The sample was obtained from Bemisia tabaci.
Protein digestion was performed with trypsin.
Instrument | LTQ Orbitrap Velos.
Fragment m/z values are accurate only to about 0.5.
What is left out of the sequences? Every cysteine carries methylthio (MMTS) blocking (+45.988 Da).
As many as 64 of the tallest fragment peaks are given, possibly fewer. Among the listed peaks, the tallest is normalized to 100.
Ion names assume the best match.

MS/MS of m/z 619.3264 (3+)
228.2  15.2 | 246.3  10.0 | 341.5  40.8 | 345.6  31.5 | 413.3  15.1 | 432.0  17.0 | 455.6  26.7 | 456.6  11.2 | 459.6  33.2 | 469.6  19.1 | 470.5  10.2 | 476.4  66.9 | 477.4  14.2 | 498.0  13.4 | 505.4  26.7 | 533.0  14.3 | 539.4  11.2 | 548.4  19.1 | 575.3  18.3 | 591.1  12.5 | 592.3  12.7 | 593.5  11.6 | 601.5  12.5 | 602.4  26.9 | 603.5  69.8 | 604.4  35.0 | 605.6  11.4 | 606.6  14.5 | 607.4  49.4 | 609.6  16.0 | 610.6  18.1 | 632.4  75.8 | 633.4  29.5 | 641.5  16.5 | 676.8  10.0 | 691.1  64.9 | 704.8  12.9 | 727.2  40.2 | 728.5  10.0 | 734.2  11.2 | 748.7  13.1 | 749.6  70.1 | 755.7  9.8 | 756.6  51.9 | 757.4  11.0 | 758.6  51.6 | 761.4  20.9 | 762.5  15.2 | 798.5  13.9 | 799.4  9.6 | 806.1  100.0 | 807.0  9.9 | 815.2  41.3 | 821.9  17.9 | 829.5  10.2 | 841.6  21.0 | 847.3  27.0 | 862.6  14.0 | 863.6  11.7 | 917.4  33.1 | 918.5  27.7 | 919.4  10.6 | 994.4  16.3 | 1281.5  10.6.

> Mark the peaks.
b2 228.2 | y2 246.3 | b3 341.5 | y3 345.6 | y8(2+) 432.0 | y4 476.4 | y4 iso1 477.4 | b8(2+) 498.0 | y9(2+) 505.4 | b9-H2O(2+) 539.4 | b9(2+) 548.4 | y5 575.3 | y6 632.4 | b11(2+) 641.5 | y12(2+) 676.8 | b12(2+) 691.1 | b13(2+) 756.6 | y13(2+) 758.6 | y7 761.4 | b14(2+) 806.1 | y14(2+) 815.2 | b7-H2O 829.5 | b15(2+) 841.6 | y8 862.6 | b8 994.4

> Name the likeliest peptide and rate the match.
NLIYETLFTEGVMVAR
Certainty: confident

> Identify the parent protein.
Plectin/eS10 N-terminal domain-containing protein (BEMITA_LOCUS1296, A0A9N9ZXQ0), residues 27 to 42.

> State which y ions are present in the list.
y2, y3, y4, y5, y6, y7, y8, y9, y12, y13 and y14.

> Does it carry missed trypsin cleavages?
None present.